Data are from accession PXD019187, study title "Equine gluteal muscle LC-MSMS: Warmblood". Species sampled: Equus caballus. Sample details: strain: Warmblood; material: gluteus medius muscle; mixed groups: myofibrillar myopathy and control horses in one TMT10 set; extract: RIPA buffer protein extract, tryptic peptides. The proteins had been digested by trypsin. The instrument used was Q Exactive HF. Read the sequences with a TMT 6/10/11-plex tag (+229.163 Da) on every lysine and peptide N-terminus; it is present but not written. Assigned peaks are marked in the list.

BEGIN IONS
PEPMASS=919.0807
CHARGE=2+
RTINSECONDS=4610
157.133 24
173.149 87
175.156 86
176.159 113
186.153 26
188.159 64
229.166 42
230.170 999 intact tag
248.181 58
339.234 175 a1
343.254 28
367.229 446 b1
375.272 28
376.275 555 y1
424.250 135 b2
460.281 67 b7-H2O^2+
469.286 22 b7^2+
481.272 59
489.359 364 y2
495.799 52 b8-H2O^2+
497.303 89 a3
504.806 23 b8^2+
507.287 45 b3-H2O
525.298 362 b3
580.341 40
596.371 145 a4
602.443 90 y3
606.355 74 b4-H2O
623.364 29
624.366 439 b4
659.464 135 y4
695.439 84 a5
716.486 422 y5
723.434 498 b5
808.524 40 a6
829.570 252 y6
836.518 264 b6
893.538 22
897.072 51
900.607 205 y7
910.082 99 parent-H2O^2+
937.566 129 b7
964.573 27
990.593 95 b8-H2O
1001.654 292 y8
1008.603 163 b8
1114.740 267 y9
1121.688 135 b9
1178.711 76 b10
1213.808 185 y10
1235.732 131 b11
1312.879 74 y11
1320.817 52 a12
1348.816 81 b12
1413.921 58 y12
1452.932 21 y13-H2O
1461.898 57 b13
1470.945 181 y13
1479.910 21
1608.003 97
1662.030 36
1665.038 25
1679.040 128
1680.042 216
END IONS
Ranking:
  HGTVVLTALGGILK (prob. 99%)
Mods: only the fixed ones
Monoisotopic mass: 1836.1602 Da
Precursor mass error: -7.3 ppm
Share of listed intensity explained: 86%
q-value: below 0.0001